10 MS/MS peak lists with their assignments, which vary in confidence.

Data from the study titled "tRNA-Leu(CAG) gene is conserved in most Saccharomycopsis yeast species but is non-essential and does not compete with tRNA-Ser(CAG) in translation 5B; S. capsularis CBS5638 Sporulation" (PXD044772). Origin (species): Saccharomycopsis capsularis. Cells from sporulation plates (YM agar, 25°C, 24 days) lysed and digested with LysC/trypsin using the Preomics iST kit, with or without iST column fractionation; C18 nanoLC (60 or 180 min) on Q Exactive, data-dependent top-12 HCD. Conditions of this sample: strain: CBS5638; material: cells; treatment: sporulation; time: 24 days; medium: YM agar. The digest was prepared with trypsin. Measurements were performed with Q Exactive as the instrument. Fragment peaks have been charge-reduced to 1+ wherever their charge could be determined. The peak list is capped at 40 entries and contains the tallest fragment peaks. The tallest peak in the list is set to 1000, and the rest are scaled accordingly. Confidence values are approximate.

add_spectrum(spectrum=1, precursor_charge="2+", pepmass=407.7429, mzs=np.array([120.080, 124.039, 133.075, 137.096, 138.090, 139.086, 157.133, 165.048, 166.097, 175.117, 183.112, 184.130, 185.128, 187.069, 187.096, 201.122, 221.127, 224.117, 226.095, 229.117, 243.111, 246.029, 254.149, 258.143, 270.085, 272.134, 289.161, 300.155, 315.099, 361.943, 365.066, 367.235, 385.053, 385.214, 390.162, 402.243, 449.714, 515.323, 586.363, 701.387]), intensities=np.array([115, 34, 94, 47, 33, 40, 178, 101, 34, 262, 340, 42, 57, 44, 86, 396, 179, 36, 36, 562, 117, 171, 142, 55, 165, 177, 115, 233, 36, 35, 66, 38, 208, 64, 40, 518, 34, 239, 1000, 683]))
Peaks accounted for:
- y1, 175.117
- y2, 289.161
- y3, 402.243
- y4, 515.323
- y5, 586.363
- y6, 701.387
- b2, 229.117
- b3, 300.155
- y2-NH3, 272.134
- y3-NH3, 385.214
- a2, 201.122
- int AL-CO, 157.133
- int AL, 185.128
- int DA, 187.069
Call: LDALINR
How sure: 90%
Modifications: none; Calculated mass: 813.4709 Da

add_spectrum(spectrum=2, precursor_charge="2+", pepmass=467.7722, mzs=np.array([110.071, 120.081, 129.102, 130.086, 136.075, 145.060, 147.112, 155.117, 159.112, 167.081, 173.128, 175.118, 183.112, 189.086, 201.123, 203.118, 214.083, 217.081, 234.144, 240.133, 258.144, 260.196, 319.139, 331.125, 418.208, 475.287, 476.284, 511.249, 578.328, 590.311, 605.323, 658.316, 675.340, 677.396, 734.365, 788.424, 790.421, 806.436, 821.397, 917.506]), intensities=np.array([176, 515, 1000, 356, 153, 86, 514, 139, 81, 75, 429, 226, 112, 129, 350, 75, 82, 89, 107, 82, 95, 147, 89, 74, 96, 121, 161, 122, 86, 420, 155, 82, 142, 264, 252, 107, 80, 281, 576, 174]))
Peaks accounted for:
- y1, 147.112
- y2, 260.196
- y5, 578.328
- y6, 677.396
- y7, 806.436
- b2, 258.144
- b6, 675.340
- b7, 788.424
- y1-H2O, 129.102
- y1-NH3, 130.086
- b2-H2O, 240.133
- b5-NH3, 511.249
- b6-NH3, 658.316
- int GNF, 319.139
- int VGNF, 418.208
- F immonium, 120.081
Call: KEVGNFIK
How sure: 90%
Modifications: none; Calculated mass: 933.5284 Da

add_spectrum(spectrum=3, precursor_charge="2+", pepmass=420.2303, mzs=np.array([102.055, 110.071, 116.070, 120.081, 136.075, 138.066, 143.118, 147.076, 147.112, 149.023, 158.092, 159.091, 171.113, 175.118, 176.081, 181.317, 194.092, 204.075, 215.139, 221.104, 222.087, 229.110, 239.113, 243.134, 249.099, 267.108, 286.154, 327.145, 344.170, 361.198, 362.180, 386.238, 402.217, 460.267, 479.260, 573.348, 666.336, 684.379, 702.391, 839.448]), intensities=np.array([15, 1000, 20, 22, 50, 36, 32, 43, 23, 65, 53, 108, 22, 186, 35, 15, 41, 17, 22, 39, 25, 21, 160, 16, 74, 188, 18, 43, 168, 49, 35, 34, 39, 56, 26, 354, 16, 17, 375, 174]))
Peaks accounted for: none
Call: none found

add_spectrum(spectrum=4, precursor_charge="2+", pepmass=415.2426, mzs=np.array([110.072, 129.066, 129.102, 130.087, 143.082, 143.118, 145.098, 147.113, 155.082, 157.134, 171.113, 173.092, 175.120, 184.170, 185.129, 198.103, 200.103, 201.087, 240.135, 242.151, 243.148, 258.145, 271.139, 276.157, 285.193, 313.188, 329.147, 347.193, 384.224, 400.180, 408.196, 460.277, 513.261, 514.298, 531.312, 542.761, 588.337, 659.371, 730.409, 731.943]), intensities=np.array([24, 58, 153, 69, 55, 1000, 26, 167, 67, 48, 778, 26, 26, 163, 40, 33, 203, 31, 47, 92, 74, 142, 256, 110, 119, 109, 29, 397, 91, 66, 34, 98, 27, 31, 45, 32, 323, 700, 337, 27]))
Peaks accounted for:
- y1, 147.113
- y2, 276.157
- y3, 347.193
- y4, 460.277
- y5, 531.312
- y6, 588.337
- y7, 659.371
- y8, 730.409
- b2, 171.113
- b3, 242.151
- y1-H2O, 129.102
- y1-NH3, 130.087
- y2-H2O, 258.145
- a2, 143.118
- int AG, 129.066
- int AA, 143.082
- int AI-CO, 157.134
- int AE-CO, 173.092
- int AI, 185.129
- int AAG, 200.103
- int AE, 201.087
- int AAGA, 271.139
- int AGAI, 313.188
Call: VAAGAIAEK
How sure: 99%
Modifications: none; Calculated mass: 828.4705 Da; From protein: Chorismate synthase (DASC09_001790, A0AAV5QDU5)

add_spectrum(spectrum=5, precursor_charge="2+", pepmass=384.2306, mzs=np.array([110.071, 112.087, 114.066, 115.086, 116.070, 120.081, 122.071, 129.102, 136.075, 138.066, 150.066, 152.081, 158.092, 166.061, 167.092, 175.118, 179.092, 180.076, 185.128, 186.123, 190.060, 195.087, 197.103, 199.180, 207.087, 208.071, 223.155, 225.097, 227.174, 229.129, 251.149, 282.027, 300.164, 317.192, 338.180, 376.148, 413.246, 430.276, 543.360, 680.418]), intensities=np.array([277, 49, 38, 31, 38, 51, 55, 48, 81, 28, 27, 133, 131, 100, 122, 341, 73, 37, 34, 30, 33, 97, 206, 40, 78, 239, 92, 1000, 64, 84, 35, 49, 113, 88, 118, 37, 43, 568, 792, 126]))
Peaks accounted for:
- y1, 175.118
- y3, 317.192
- y4, 430.276
- y5, 543.360
- y6, 680.418
- b2, 225.097
- b3, 338.180
- y1-NH3, 158.092
- y2-NH3, 229.129
- y3-NH3, 300.164
- y4-NH3, 413.246
- b2-H2O, 207.087
- a2, 197.103
- int IA, 185.128
- int II-CO, 199.180
- int HI-CO, 223.155
- int II, 227.174
- int HI, 251.149
- H immonium, 110.071
- R-NH3 immonium, 112.087
Call: SHIIAAR
How sure: 90%
Modifications: none; Calculated mass: 766.4450 Da; From protein: T-complex protein 1 subunit epsilon (DASC09_047060, A0AAV5QS21)

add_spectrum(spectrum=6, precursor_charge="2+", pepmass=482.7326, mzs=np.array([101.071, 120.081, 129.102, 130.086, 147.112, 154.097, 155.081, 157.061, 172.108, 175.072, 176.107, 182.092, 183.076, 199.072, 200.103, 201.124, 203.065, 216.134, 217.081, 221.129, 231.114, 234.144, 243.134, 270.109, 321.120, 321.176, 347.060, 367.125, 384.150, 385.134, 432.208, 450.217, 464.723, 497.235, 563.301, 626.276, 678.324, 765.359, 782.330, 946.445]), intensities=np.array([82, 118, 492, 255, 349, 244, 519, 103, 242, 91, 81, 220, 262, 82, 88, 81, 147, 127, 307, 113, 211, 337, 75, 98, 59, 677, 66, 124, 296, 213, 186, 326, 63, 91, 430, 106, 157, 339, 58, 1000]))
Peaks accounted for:
- y1, 147.112
- y2, 234.144
- y3, 321.176
- y4, 450.217
- y5, 563.301
- y6, 678.324
- y7, 765.359
- b2, 200.103
- y1-H2O, 129.102
- y1-NH3, 130.086
- y2-H2O, 216.134
- y4-H2O, 432.208
- b2-H2O, 182.092
- b2-NH3, 183.076
- b3-NH3, 270.109
- b4-H2O, 384.150
- b4-NH3, 385.134
- b5-H2O, 497.235
- b6-H2O, 626.276
- a1, 101.071
- a2, 172.108
- int SS-H2O, 157.061
- int SS, 175.072
- int ES-H2O, 199.072
- int SD, 203.065
- int ES, 217.081
- int LE, 243.134
Call: QASDLESSK
How sure: 99%
Modifications: none; Calculated mass: 963.4509 Da; From protein: Proteasome regulatory particle lid subunit (DASC09_022470, A0AAV5QJY9)

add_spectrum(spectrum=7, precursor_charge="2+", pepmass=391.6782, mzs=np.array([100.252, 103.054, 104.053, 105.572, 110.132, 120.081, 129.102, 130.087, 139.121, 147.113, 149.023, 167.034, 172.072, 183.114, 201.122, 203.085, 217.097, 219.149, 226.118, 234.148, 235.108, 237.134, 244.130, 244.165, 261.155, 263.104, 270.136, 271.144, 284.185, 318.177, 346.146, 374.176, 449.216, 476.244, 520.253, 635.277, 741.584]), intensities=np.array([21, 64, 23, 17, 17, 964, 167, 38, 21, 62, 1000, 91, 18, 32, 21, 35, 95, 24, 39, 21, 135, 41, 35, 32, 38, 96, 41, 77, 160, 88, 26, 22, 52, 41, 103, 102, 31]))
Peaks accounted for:
- y1, 147.113
- y2, 261.155
- y3, 318.177
- y4, 449.216
- y5, 520.253
- y6, 635.277
- b2, 263.104
- y1-H2O, 129.102
- y1-NH3, 130.087
- y2-NH3, 244.130
- a2, 235.108
- int GN, 172.072
- int AM, 203.085
- M immonium, 104.053
- F immonium, 120.081
Call: FDAMGNK
How sure: 98%
Modifications: none; Calculated mass: 781.3429 Da; From protein: Translation elongation factor EF-3 (DASC09_002270, A0AAV5QDZ7)

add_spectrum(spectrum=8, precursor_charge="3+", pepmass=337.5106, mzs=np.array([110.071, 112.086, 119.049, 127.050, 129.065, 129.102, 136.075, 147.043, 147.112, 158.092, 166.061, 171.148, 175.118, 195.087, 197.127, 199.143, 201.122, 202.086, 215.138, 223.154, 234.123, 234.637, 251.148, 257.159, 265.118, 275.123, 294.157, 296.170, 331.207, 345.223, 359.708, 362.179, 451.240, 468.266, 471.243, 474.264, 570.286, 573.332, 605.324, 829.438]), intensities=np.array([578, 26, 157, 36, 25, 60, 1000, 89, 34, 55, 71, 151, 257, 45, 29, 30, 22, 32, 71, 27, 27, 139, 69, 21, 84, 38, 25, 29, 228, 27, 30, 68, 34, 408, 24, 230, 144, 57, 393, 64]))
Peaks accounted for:
- y1, 175.118
- y3, 331.207
- y4, 468.266
- y4++, 234.637
- y5, 605.324
- y6++, 359.708
- y1-NH3, 158.092
- y2-NH3, 257.159
- y4-NH3, 451.240
- y7-H2O, 829.438
- a2, 265.118
- int HG, 195.087
- int IH-CO, 223.154
- int IH, 251.148
- int HH, 275.123
- int HGV, 294.157
- H immonium, 110.071
- R-NH3 immonium, 112.086
- Y immonium, 136.075
Call: YEIHHGVR
How sure: 95%
Modifications: none; Calculated mass: 1009.5094 Da; From protein: Chaperone ATPase (DASC09_013090, A0AAV5QGY0)

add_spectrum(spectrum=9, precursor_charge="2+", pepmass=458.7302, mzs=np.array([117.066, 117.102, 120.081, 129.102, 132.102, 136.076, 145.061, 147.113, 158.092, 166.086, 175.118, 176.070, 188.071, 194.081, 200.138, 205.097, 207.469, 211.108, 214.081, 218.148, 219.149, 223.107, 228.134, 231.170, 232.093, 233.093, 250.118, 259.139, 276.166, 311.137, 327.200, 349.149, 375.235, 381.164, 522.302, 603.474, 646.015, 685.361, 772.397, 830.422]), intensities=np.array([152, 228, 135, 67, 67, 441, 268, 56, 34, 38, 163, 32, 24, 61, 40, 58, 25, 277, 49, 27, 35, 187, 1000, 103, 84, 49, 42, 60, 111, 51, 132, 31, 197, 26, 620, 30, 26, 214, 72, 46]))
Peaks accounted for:
- y1, 175.118
- y2, 276.166
- y3, 375.235
- y4, 522.302
- y5, 685.361
- y6, 772.397
- b2, 145.061
- b3, 232.093
- y1-NH3, 158.092
- y2-NH3, 259.139
- b3-H2O, 214.081
- a2, 117.066
- int YF, 311.137
- F immonium, 120.081
- Y immonium, 136.076
Call: GSSYFVTR
How sure: 95%
Modifications: none; Calculated mass: 915.4450 Da; From protein: aspartyl aminopeptidase (DASC09_029420, A0AAV5QM44)

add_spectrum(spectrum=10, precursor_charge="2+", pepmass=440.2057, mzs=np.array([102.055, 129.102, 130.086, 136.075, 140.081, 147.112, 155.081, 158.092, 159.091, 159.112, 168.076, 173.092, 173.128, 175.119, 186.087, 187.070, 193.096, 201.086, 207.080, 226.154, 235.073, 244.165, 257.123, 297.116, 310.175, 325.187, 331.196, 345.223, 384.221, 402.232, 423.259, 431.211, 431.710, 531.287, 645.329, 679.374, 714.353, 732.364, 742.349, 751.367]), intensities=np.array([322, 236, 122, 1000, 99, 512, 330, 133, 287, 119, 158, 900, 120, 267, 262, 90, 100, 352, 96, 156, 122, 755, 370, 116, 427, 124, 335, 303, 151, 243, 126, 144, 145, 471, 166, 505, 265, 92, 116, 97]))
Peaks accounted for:
- y1, 147.112
- y2, 244.165
- y3, 331.196
- y4, 402.232
- y6, 645.329
- y7, 732.364
- b2, 235.073
- y1-H2O, 129.102
- y1-NH3, 130.086
- y2-H2O, 226.154
- y4-H2O, 384.221
- y7-H2O, 714.353
- a2, 207.080
- W immonium, 159.091
Call: M[+15.9949]SGWASPK
How sure: 95%
Modifications: oxidation on M1; Calculated mass: 878.3956 Da; From protein: Aconitate hydratase, mitochondrial (DASC09_030410, A0AAV5QMB7)